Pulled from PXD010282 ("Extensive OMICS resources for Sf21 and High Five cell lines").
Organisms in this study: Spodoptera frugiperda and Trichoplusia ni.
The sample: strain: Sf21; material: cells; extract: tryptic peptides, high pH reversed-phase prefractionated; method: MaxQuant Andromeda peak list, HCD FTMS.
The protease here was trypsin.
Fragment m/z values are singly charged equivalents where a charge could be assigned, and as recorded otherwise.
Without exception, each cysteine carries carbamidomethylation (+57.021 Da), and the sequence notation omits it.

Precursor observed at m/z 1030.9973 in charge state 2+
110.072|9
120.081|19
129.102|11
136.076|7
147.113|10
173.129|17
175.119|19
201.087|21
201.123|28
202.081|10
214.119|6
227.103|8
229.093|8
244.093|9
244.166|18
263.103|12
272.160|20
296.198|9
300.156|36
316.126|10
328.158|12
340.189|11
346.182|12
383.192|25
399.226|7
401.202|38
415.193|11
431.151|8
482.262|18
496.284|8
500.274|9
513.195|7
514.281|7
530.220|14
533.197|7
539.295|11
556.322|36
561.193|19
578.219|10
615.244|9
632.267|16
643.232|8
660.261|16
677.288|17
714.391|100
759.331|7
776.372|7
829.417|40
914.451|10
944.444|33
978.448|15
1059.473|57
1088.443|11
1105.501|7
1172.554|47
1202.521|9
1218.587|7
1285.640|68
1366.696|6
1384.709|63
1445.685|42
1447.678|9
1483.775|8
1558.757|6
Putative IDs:
1) FDSNNVVLIDDN[+0.9840]GTPLGNR (confidence 99%)
Modified residues: deamidation on N12; Formula: C87H137N25O33; Theoretical neutral mass: 2059.9811 Da; Mass error: -0.5 ppm; Residues the ladder does not order: F1-D2, S3-N5, G13-T14, P15-L16, G17-N18
Ion assignments:
mz,ion
120.081,immonium F
175.119,y1
202.081,int SN
214.119,int NV
229.093,int NN
263.103,b2
316.126,int SNN
346.182,y3
415.193,int SNNV
431.151,int DSNN
539.295,y5-NH3
556.322,y5
561.193,b5-NH3
578.219,b5
660.261,b6-NH3
677.288,b6
714.391,y7
759.331,b7-NH3
829.417,y8
944.444,y9
1059.473,y10
1172.554,y11
1285.640,y12
1366.696,y13-H2O
1384.709,y13
1483.775,y14